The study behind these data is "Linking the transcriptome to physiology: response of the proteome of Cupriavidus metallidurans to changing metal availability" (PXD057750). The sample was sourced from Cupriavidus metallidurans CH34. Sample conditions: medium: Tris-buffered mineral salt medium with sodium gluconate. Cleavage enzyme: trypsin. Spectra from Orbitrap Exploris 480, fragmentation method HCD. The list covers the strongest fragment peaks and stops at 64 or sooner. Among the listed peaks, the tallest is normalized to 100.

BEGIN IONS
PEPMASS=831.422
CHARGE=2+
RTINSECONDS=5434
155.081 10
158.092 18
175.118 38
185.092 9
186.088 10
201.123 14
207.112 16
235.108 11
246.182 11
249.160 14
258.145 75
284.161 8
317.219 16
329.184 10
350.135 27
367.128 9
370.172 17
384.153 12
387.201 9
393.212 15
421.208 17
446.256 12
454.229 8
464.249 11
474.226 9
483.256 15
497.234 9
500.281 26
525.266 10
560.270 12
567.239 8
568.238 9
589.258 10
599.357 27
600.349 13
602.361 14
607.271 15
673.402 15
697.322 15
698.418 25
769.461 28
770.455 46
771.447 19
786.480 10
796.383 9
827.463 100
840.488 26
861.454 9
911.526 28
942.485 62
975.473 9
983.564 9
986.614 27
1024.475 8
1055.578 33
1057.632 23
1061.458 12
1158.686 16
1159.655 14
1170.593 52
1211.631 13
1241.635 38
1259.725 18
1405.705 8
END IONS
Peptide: SGLYADIDGPGGLEAVK
Est. probability: 0.99
PTMs: none
Chemical formula: C73H116N18O26
Monoisotopic mass: 1660.8308 Da
Bonds covered: 10 of 16
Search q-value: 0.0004
From protein: ABC-type transporter, periplasmic component (Rmet_3518, Q1LHI6)
Residues: 40-56
Neutral mass: 1660.829 Da
Cleavage: one end was not made by the enzyme
Order taken from the database: S1-L3, P10-L13, V16-K17
Matched peaks: 246.182 -> y(2) +VK | 317.219 -> y(3) +A | 446.256 -> y(4) +E | 770.455 -> y(8) | 827.463 -> y(9) +G | 942.485 -> y(10) +D | 1055.578 -> y(11) +I | 1170.593 -> y(12) +D | 1241.635 -> y(13) +A | 258.145 -> b(3) +SGL | 421.208 -> b(4) +Y | 607.271 -> b(6) +AD | 474.226 -> b(5)-H2O | 589.258 -> b(6)-H2O | 393.212 -> a(4) | 350.135 -> int. YAD | 454.229 -> int. PGGLE | 525.266 -> int. PGGLEA